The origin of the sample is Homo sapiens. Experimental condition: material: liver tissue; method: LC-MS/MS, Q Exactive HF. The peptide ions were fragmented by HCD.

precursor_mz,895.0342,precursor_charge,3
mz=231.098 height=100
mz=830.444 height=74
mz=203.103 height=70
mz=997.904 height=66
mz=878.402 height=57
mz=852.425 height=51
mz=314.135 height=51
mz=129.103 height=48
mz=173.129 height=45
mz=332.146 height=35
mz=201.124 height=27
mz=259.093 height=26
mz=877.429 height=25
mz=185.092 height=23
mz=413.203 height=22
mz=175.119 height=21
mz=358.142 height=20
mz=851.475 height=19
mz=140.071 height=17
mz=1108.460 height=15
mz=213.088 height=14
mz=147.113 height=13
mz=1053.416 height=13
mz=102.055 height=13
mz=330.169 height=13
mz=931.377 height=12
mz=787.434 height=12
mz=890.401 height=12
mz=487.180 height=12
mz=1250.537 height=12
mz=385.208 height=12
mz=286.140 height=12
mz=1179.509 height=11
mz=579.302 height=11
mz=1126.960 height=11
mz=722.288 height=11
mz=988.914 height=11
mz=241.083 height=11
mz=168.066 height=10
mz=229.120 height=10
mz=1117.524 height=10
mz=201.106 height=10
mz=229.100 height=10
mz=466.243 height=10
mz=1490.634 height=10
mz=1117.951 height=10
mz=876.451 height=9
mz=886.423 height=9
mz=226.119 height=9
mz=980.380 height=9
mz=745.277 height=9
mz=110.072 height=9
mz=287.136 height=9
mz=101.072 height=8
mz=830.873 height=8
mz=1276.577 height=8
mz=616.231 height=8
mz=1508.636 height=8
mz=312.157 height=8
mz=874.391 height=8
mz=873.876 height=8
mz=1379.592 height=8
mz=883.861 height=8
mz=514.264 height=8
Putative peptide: TETVEEPMEEEEAAKEEKEESDD [firm]
Mods: none
Precursor mass error: -2.0 ppm
Share of listed intensity explained: 45%
Fragment annotation: {"y6": 722.288, "y8": 980.380, "y9": 1108.460, "y10": 1179.509, "y11": 1250.537, "y12": 1379.592, "y13": 1508.636, "y15++": 883.861, "y17++": 997.904, "y19++": 1126.960, "b2": 231.098, "b3": 332.146, "y13-H2O": 1490.634, "y17-H2O++": 988.914, "y18-H2O++": 1053.416, "y19-H2O++": 1117.951, "b2-H2O": 213.088, "b3-H2O": 314.135, "b4-H2O": 413.203, "a2": 203.103, "ETV-H2O internal": 312.157, "ETV internal": 330.169, "EPM internal": 358.142, "PMEEE internal": 616.231, "PMEEEE internal": 745.277, "immonium E": 102.055}